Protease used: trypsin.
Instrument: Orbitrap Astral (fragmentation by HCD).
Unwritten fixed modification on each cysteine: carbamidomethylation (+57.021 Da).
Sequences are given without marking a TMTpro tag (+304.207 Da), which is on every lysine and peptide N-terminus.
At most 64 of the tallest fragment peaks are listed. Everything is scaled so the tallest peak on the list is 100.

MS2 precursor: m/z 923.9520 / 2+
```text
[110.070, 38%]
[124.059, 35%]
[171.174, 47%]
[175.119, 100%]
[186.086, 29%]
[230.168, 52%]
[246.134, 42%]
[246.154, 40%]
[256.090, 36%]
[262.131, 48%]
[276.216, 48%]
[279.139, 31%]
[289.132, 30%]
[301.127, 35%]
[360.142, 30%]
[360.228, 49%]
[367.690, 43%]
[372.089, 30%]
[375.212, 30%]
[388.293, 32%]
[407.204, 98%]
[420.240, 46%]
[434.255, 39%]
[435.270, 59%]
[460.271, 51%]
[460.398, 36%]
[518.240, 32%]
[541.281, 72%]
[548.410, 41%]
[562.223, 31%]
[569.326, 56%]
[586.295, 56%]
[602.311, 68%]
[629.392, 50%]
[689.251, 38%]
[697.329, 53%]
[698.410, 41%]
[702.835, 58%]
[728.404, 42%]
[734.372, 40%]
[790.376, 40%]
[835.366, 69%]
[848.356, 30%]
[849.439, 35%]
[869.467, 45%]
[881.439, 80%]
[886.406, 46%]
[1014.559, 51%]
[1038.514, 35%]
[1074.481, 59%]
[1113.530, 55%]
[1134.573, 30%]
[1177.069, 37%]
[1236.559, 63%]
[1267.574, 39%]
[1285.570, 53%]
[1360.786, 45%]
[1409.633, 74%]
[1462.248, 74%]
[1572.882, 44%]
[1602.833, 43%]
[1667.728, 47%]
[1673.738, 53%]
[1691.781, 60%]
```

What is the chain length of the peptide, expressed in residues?
12 residues.

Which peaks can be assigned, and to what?
175.119	y(1)
407.204	y(3)
1113.530	y(9)
434.255	b(1)
734.372	b(3)
881.439	b(4)
541.281	b(6)++
518.240	y(4)-H2O
835.366	y(7)-H2O
569.326	a(2)
110.070	H immonium

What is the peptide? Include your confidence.
EYHFISTEEMTR (very strong, 98%)

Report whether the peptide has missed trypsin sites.
Missed cleavages: none.